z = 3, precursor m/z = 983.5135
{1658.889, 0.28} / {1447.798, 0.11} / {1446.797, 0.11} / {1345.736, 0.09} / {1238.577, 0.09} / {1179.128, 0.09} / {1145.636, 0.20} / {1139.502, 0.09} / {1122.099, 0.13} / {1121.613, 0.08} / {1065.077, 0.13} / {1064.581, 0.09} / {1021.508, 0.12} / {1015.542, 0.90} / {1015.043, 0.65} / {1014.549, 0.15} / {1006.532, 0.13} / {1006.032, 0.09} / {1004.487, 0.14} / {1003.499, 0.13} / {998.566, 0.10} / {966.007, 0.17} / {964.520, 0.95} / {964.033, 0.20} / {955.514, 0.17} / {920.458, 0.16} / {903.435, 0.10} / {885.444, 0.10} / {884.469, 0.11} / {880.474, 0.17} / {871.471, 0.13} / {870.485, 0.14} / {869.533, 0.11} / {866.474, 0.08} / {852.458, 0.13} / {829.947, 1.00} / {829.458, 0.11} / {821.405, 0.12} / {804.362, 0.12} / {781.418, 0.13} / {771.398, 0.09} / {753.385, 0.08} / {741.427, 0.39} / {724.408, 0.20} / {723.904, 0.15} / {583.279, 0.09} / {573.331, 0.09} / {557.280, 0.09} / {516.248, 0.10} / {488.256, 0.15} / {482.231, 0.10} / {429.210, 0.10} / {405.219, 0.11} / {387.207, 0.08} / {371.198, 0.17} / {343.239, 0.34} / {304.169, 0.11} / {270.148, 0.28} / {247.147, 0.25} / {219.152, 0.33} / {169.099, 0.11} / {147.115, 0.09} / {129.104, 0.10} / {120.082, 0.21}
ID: VFGTTSNNVTPATPN(deam)TSIFEKPATEPVK
How sure: 98%
Modified residues: deamidation on N15 | Elemental formula: C131H206N32O45 | Calculated monoisotopic mass: 2947.4815 Da | Precursor error: +12.6 ppm | Explained intensity: 80% | Cleavages seen: 17 of 27 | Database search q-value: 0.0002 | Order taken from the database: V1-F2, T5-N7, P11-A12, T16-I18, E20-K21, P22-A23, T24-E25, P26-V27
Explained peaks: 120.082 imm(F) | 129.104 y1-18 | 147.115 y1 | 169.099 int PA | 219.152 a2 | 247.147 b2 | 270.148 int TPA | 304.169 b3 | 343.239 y3 | 371.198 int TPAT | 387.207 b4-18 | 405.219 b4 | 482.231 int PATPN(deam) | 488.256 b5-18 | 573.331 y5 | 583.279 int PATPN(deam)T | 723.904 y13^2 | 724.408 y13^2 isotope | 741.427 y7 | 781.418 y14^2 | 804.362 b8-17 | 829.947 y15^2 | 871.471 y16-18^2 | 880.474 y16^2 | 903.435 b9-17 | 920.458 b9 | 955.514 y18-18^2 | 964.520 y18^2 | 998.566 y9 | 1003.499 b10-18 | 1004.487 b10-17 | 1006.032 y19-18^2 | 1006.532 y19-17^2 | 1015.043 y19^2 | 1015.542 y19^2 isotope | 1021.508 b10 | 1064.581 y20^2 | 1065.077 y20^2 isotope | 1121.613 y21^2 | 1145.636 y10 | 1446.797 y13 | 1447.798 y13 isotope | 1658.889 y15

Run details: The sample: material: bacterial cells; medium: meat simulation medium; time: exponential growth phase. Digestion enzyme: trypsin. Fragmentation was carried out by HCD, with Q Exactive HF-X as the instrument.